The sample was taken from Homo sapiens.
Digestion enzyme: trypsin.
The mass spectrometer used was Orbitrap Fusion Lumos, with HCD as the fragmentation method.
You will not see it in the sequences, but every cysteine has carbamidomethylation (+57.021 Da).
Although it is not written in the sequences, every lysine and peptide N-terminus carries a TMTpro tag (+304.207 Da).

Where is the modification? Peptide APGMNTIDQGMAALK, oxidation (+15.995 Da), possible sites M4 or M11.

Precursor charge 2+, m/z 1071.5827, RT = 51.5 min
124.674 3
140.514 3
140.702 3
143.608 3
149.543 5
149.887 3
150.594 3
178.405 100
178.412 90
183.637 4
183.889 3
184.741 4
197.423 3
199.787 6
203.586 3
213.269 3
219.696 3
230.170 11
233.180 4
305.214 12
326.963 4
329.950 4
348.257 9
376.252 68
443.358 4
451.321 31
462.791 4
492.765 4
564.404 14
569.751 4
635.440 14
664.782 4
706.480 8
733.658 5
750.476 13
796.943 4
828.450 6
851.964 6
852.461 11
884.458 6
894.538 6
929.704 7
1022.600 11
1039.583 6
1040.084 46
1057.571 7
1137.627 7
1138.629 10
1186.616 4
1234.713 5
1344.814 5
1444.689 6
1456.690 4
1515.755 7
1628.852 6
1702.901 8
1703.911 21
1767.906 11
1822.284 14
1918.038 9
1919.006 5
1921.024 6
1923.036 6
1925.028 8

Supporting ion data: y6+ at 894.538, y7+ at 1022.600 and y8+ at 1137.627. Fit: M4, not M11. It sits on M4: APGM[+15.9949]NTIDQGMAALK.

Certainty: confident, 99%
Fragment ions:
305.214	cleaved tag
348.257	a1+
376.252	b1+
451.321	y1+
564.404	y2+
635.440	y3+
706.480	y4+
828.450	b6-CH4SO+
894.538	y6+
1022.600	y7+
1039.583	precursor-CH4SO++
1137.627	y8+
1138.629	y8+ M+1